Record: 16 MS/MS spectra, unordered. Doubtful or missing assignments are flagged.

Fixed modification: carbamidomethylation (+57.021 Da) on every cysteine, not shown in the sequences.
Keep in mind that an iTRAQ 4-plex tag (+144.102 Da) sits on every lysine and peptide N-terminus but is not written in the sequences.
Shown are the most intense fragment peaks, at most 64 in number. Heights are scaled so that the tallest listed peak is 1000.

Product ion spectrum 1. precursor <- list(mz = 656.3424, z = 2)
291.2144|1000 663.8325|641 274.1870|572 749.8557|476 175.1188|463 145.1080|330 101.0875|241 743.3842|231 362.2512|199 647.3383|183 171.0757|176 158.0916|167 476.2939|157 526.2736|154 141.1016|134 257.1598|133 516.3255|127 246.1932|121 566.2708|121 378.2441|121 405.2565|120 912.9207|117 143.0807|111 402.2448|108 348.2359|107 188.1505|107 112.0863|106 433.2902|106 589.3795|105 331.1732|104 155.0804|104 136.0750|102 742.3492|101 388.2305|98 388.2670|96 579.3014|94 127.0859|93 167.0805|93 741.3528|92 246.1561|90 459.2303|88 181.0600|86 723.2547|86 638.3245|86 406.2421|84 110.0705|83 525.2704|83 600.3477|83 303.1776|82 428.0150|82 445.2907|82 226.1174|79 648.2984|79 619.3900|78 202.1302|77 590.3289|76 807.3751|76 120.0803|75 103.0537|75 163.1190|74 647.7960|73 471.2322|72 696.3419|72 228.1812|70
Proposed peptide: no confident match

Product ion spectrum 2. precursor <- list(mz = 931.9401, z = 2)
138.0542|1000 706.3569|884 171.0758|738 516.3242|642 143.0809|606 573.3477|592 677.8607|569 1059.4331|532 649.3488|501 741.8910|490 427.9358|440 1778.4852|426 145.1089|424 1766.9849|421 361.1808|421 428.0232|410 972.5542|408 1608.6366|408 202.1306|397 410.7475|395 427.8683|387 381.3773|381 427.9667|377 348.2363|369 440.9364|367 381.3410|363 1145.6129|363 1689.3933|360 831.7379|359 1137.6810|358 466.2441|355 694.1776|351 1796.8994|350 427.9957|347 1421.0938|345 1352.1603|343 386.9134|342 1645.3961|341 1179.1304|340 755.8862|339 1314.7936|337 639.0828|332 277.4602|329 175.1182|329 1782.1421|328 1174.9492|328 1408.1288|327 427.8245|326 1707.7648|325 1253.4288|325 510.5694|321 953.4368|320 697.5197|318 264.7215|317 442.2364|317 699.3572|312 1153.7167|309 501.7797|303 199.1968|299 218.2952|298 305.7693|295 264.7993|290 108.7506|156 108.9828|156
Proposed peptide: not identified

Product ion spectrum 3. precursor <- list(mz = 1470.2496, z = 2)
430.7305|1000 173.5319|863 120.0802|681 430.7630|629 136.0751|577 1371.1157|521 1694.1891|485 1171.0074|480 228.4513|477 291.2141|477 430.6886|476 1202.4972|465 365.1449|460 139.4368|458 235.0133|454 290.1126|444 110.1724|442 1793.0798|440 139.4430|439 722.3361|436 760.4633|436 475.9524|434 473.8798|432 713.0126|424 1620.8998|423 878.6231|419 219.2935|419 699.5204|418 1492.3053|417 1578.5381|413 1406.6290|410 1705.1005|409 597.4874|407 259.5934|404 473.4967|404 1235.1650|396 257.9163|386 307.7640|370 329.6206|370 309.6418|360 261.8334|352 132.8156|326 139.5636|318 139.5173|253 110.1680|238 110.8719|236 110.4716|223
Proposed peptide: unknown

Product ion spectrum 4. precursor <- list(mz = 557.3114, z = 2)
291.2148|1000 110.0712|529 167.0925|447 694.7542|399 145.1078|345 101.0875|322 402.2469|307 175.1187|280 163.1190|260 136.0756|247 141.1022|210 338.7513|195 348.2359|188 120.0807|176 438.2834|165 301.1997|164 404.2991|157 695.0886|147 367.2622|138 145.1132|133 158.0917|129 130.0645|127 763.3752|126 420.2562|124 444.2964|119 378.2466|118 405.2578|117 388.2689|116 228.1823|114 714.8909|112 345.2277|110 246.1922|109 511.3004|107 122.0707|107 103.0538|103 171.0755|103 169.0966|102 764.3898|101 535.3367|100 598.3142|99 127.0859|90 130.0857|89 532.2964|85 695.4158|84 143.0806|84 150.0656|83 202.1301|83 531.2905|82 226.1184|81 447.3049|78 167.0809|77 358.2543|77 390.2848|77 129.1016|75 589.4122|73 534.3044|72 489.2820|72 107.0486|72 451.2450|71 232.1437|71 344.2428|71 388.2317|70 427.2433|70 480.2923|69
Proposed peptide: unidentified

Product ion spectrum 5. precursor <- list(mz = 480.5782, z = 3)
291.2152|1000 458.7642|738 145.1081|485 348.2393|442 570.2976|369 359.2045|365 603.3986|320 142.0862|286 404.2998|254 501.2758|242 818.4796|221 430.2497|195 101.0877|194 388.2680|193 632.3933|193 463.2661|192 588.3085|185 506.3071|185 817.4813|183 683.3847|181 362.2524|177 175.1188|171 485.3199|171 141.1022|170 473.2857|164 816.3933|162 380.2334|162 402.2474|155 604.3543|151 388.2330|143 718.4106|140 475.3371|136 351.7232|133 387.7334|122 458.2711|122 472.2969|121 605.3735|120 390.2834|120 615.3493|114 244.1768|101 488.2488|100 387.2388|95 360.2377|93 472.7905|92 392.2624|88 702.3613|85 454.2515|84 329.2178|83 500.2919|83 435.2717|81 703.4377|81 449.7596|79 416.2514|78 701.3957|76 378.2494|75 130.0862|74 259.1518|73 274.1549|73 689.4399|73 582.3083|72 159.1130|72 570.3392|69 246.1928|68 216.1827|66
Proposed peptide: no peptide assigned

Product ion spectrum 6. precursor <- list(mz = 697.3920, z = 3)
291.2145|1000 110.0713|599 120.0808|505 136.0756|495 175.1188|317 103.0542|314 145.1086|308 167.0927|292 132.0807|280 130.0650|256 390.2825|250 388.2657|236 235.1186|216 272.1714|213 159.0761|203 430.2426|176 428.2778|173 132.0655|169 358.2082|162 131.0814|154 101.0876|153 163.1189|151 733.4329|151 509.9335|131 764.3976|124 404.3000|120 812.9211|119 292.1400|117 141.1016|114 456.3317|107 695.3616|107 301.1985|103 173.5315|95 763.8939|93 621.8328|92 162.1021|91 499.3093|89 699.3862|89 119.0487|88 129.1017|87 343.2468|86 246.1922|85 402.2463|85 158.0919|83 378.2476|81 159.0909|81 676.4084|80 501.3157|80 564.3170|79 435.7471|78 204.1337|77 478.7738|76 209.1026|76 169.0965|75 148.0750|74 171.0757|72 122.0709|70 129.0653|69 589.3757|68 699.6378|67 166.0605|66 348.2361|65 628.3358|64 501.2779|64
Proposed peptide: unknown

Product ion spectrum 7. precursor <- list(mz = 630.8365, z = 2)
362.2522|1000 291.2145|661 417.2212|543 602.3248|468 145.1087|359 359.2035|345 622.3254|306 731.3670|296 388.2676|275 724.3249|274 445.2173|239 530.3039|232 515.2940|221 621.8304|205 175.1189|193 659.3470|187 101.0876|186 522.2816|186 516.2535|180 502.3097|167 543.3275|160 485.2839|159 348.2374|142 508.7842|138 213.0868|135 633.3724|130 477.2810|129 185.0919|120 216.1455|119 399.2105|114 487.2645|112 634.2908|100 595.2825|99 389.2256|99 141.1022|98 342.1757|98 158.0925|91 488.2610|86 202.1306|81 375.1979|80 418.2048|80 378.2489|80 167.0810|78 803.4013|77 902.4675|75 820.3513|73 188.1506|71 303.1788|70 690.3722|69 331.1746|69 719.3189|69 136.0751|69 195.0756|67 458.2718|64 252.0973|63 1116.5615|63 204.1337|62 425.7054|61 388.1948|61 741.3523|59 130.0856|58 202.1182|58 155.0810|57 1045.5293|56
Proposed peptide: GSQLEDQALR, 0.65; or none of these, 0.35
Annotated peaks:
  417.2212 b3
  602.3248 y5
  145.1087 whole tag
  622.3254 parent-NH3++
  731.3670 y6
  530.3039 b4
  621.8304 parent-H2O++
  175.1189 y1
  659.3470 b5
  502.3097 a4
  399.2105 b3-H2O
  389.2256 a3
  158.0925 y1-NH3
  202.1306 b1

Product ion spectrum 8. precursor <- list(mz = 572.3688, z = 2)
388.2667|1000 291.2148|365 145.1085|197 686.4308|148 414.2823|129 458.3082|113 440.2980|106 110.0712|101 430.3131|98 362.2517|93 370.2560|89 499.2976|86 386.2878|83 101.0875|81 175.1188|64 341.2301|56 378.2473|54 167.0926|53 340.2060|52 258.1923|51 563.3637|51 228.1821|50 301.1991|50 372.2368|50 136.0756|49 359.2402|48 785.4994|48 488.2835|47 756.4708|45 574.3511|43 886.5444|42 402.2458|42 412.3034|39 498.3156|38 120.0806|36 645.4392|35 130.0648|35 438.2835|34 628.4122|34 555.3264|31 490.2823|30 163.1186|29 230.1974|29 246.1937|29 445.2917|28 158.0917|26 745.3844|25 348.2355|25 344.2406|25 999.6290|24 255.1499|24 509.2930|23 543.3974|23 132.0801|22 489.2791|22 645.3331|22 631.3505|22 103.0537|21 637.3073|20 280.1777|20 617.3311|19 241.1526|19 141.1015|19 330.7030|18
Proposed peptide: LTVVVLEAR, 0.55; or none of these, 0.45
Annotated peaks:
  145.1085 whole tag
  686.4308 y6
  458.3082 b3
  440.2980 b3-H2O
  430.3131 a3
  175.1188 y1
  341.2301 b2-H2O
  258.1923 b1
  563.3637 parent-H2O++
  359.2402 b2
  785.4994 y7
  488.2835 y4
  886.5444 y8
  230.1974 a1
  158.0917 y1-NH3

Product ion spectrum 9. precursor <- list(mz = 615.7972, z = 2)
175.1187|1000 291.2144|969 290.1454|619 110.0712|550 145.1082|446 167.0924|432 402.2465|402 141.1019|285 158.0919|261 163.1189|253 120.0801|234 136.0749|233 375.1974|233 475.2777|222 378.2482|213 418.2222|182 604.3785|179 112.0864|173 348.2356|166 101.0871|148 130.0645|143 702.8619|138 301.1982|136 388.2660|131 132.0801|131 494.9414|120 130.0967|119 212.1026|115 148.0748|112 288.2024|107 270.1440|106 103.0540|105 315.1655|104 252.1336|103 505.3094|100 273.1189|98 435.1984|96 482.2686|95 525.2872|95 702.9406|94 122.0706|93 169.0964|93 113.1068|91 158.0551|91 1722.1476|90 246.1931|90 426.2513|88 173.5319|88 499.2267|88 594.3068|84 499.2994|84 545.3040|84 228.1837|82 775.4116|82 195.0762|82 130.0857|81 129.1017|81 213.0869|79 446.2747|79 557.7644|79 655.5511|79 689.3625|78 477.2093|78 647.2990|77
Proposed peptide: none found

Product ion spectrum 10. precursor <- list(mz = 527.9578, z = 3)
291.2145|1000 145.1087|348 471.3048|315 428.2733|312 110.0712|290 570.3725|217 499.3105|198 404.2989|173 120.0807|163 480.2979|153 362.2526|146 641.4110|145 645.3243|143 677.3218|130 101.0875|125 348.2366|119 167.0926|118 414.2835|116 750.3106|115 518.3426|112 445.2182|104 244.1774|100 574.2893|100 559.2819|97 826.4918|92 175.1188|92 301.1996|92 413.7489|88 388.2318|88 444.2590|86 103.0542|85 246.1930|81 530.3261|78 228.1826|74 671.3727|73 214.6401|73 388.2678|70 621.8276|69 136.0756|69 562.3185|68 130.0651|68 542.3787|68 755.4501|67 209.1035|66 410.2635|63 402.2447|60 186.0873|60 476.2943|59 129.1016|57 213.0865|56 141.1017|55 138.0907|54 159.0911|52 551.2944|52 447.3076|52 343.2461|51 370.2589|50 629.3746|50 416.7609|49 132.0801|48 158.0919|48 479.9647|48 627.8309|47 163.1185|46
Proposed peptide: not identified

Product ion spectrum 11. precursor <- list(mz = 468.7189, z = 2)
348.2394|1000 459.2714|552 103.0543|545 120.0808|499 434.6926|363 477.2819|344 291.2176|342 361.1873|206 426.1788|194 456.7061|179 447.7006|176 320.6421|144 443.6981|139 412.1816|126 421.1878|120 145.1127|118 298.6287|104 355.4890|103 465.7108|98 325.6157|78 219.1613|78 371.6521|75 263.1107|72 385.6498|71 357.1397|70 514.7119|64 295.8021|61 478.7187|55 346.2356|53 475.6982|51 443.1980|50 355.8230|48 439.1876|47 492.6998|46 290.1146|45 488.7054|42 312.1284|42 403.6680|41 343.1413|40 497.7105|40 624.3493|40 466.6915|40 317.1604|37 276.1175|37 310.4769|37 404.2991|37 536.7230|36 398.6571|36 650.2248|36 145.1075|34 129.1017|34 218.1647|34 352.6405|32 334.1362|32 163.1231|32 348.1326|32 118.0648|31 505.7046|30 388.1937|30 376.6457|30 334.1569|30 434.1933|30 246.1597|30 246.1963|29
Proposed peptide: no reliable match

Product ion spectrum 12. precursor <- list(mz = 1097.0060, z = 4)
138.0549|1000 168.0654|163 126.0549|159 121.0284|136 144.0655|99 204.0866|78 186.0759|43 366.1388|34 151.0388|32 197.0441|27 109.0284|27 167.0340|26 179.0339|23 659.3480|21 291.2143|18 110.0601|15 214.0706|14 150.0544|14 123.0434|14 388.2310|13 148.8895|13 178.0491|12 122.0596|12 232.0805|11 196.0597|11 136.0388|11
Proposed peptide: unknown

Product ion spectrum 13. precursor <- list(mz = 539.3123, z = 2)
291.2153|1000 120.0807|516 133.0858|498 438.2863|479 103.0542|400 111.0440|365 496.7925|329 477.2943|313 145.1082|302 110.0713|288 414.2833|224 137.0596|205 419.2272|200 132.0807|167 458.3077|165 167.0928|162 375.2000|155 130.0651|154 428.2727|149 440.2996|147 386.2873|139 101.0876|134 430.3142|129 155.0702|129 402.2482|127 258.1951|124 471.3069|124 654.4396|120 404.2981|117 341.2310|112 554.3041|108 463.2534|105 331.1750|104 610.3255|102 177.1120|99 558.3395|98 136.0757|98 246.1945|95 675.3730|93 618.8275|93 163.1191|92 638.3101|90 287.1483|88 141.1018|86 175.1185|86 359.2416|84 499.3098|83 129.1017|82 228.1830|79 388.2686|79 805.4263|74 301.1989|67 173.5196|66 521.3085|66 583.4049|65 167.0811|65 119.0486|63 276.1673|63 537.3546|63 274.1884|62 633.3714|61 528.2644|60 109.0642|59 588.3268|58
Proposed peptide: unknown

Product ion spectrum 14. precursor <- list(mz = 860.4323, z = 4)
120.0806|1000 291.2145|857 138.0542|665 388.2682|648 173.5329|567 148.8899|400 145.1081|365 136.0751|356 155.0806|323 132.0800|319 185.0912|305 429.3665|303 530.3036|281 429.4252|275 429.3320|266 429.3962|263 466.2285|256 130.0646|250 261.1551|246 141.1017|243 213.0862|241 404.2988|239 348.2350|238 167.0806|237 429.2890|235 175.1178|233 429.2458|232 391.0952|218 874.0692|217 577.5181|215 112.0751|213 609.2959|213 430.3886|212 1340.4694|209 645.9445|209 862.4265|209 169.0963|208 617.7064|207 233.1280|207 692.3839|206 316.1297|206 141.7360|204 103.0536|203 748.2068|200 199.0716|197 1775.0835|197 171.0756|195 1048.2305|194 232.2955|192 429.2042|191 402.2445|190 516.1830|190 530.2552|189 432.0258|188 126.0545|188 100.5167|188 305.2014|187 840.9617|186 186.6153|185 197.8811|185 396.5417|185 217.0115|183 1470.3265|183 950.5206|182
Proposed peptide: none found

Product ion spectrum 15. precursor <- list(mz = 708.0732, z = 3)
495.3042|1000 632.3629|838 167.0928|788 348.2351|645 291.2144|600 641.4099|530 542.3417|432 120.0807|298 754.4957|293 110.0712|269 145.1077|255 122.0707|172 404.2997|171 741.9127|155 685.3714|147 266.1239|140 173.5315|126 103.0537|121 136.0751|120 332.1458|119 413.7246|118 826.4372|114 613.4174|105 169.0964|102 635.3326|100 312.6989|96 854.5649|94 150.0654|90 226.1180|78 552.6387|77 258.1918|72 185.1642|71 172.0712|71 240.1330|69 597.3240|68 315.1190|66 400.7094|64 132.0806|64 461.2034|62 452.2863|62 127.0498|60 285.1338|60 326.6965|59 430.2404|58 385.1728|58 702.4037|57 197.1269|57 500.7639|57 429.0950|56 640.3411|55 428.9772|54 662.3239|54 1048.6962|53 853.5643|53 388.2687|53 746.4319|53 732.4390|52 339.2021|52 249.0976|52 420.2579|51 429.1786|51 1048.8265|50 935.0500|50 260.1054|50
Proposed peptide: unidentified

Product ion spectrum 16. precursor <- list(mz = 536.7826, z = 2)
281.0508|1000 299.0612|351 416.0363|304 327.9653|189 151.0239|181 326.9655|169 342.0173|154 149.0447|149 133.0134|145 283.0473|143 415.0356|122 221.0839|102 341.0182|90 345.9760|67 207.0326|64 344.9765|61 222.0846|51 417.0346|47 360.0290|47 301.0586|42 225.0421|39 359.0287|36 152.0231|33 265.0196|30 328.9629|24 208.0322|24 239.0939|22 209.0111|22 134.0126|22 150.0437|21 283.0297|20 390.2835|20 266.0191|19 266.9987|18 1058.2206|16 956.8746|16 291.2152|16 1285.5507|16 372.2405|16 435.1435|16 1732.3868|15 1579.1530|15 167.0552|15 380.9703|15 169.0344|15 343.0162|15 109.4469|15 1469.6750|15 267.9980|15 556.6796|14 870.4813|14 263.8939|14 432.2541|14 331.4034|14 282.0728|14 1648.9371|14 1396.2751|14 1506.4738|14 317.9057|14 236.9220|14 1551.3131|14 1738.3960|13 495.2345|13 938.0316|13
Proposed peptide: no confident match

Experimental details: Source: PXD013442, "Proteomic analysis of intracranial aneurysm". Taxonomy: Homo sapiens. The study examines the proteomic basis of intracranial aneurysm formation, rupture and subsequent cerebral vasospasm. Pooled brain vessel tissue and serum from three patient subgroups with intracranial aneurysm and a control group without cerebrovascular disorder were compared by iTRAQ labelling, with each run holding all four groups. Sample details: material: brain vessel tissue; groups in itraq mix: control and three intracranial aneurysm subgroups (pooled). Proteins were proteolysed with trypsin. Spectra from LTQ Orbitrap, fragmentation method HCD.